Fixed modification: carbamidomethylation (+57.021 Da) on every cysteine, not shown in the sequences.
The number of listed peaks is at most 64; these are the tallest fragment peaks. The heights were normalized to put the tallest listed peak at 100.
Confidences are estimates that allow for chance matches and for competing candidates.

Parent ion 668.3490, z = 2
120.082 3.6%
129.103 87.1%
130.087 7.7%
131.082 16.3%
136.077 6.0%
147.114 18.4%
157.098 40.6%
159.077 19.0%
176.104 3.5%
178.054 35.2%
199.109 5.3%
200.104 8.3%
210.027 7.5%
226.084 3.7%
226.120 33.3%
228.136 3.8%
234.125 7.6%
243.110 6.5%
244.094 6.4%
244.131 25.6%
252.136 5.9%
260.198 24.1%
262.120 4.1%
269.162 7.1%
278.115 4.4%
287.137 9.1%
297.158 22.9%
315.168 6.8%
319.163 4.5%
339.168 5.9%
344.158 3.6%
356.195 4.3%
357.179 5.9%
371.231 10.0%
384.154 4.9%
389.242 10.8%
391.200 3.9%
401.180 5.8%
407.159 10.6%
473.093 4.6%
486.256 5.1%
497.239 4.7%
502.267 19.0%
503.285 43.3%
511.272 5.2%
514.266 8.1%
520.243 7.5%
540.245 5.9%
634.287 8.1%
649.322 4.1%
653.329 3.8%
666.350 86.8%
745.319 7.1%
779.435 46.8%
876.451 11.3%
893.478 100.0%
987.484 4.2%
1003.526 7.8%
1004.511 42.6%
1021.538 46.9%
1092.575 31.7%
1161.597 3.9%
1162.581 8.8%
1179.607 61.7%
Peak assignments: 147.114: y1 +K, 260.198: y2 +L, 389.242: y3 +E, 503.285: y4 +N, 666.350: y5 +Y, 779.435: y6 +L, 893.478: y7 +N, 1021.538: y8 +Q, 511.272: y8(2+), 1092.575: y9 +A, 1179.607: y10 +S, 157.098: b2 +GV, 244.131: b3 +S, 315.168: b4 +A, 130.087: y1-17, 371.231: y3-18, 486.256: y4-17, 649.322: y5-17, 876.451: y7-17, 1003.526: y8-18, 1004.511: y8-17, 502.267: y8-18(2+), 1161.597: y10-18, 1162.581: y10-17, 226.120: b3-18, 297.158: b4-18, 540.245: b6-17, 653.329: b7-17, 129.103: a2, 131.082: internal SA-28, 159.077: internal SA, 200.104: internal AQ, 226.084: internal NE-18, 228.136: internal NL, 243.110: internal QN, 244.094: internal NE, 278.115: internal YN, 287.137: internal SAQ, 339.168: internal NEL-18, 356.195: internal QNL, 357.179: internal NEL, 391.200: internal NLY, 401.180: internal SAQN, 407.159: internal YNE, 520.243: internal LYNE, 136.077: imm Y
Peptide: GVSAQNLYNELK
Confidence in the match: very strong, 99%
Mods: none
Elemental formula: C58H94N16O20
Calculated monoisotopic mass: 1334.6830 Da
Mass error: +0.3 ppm
Intensity explained: 88%
Backbone bonds with an ion: 10 of 11
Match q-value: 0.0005
Protein match: Histidinol-phosphate aminotransferase (hisC, A0A2C9CC12)
Protein positions: 297-308
Organism: Kuenenia stuttgartiensis
Order not shown by the fragments: G1-V2

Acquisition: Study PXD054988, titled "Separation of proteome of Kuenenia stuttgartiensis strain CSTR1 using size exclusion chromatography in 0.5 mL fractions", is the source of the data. The origin of the sample is Candidatus Kuenenia stuttgartensis. Conditions of this sample: run type: fraction series; strain: CSTR1; material: cell extract; extract: size exclusion fraction F17 (0.5 mL); fraction: F17. The digestion used trypsin. The instrument was Orbitrap Fusion, and the fragmentation method was HCD.